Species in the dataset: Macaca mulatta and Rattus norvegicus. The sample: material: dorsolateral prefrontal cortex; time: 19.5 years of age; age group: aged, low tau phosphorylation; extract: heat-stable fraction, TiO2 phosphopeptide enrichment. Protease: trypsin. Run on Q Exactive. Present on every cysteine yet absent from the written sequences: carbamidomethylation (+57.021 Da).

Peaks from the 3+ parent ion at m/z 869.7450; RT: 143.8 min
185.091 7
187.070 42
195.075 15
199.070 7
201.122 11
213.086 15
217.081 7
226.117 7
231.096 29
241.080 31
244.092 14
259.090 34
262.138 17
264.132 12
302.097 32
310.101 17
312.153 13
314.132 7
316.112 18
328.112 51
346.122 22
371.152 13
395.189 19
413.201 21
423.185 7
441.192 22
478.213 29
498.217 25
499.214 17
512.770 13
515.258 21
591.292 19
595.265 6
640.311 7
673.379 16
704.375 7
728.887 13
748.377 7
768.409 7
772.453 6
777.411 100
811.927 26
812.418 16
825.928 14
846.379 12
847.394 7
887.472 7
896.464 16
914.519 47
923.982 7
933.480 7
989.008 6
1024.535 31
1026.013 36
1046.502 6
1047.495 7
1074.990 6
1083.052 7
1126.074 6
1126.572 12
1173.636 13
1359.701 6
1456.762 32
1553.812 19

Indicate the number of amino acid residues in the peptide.
A total of 23 residues.

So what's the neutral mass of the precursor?
Mass (neutral) 2606.213 Da, computed as (m/z − 1.00728) × 3.

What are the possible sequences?
  EESLGEELS(ph)PPGEMKPLLLSEDK (secure)

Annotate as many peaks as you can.
int. GE at 187.070; int. ES-H2O at 199.070; int. SL at 201.122; int. ES at 217.081; a2 at 231.096; b2-H2O at 241.080; b2 at 259.090; y2 at 262.138; int. GEE at 316.112; b3-H2O at 328.112; b3 at 346.122; b4-H2O at 441.192; y4 at 478.213; b5-H2O at 498.217; y5 at 591.292; int. PPGEMK at 640.311; y6 at 704.375; y13++ at 728.887; y14-H2O++ at 768.409; y14++ at 777.411; y15-H3PO4++ at 811.927; y8 at 914.519; y19-H3PO4++ at 1026.013; y18++ at 1046.502; y19++ at 1074.990; y21-H3PO4++ at 1126.074; y21-H3PO4++ 13C at 1126.572; y10 at 1173.636; y12 at 1359.701; y13 at 1456.762; y14 at 1553.812

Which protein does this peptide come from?
Bcl-2-like protein 13 (BCL2L13, I0FIE1, Macaca mulatta), residues 418 to 440.